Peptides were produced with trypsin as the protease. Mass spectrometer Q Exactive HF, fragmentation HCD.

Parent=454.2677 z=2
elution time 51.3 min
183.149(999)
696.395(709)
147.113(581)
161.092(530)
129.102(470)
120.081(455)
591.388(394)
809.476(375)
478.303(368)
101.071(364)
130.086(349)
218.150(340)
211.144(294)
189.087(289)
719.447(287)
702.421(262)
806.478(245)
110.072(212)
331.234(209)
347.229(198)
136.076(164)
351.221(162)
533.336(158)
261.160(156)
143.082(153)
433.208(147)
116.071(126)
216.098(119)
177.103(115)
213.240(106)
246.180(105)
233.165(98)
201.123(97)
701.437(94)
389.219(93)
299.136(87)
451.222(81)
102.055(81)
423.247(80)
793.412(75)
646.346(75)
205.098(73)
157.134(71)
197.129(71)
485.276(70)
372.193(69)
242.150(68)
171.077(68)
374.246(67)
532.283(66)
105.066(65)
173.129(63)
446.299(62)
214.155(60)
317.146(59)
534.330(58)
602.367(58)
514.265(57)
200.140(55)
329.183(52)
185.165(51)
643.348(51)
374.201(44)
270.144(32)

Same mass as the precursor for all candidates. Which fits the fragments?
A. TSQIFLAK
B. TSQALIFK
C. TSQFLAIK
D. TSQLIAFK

Candidate A. Matching b and y ions: 9 for A, 6 for B, 7 for C and 7 for D.

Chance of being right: 99%
Fragment matches:
* 147.113 = y1+
* 161.092 = a2+
* 129.102 = y1-H2O+
* 120.081 = immonium F
* 591.388 = y5+
* 478.303 = y4+
* 101.071 = immonium Q
* 130.086 = y1-NH3+
* 218.150 = y2+
* 189.087 = b2+
* 719.447 = y6+
* 702.421 = y6-NH3+
* 806.478 = y7+
* 331.234 = y3+
* 201.123 = y2-NH3+
* 389.219 = int. QIF
* 299.136 = b3-H2O+
* 171.077 = b2-H2O+
* 374.246 = int. IFL
* 317.146 = b3+
* 200.140 = y2-H2O+
* 329.183 = int. SQI